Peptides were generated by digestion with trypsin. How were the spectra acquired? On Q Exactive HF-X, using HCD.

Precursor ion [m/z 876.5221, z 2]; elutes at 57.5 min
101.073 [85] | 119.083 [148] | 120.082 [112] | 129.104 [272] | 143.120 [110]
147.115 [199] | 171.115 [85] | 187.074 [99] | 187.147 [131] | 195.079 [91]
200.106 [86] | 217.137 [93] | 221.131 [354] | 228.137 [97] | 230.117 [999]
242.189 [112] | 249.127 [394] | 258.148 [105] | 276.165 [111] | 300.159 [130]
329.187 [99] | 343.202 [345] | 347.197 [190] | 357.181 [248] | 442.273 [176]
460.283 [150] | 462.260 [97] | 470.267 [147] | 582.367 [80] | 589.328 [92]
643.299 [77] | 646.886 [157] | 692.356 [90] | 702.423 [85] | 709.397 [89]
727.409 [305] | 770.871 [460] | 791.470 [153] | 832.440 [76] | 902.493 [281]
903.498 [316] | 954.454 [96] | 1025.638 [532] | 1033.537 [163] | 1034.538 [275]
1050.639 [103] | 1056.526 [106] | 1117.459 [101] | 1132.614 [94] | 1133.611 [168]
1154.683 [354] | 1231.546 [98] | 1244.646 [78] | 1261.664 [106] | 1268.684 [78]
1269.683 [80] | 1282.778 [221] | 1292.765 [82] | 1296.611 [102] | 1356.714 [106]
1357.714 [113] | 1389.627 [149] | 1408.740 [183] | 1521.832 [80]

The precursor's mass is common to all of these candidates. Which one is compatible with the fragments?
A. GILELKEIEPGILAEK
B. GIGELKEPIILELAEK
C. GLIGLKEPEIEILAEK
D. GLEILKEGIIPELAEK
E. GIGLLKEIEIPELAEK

Answer B: GIGELKEPIILELAEK. Per candidate, the matched b and y ions number 7 for A, 17 for B, 8 for C, 10 for D and 10 for E.

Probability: 0.99
Peak assignments: 1025.64 (y9); 1154.68 (y10); 727.41 (b7); 129.10 (y1-H2O); 357.18 (b4); 1282.78 (y11); 147.12 (y1); 347.20 (y3); 442.27 (y4-H2O); 646.89 (b12++); 791.47 (y14++); 460.28 (y4); 470.27 (b5); 300.16 (int. IGE); 143.12 (a2); 258.15 (y2-H2O); 1050.64 (b10); 329.19 (y3-H2O); 228.14 (b3); 589.33 (y5); 709.40 (b7-H2O); 171.12 (b2); 1292.77 (b12); 582.37 (b11++)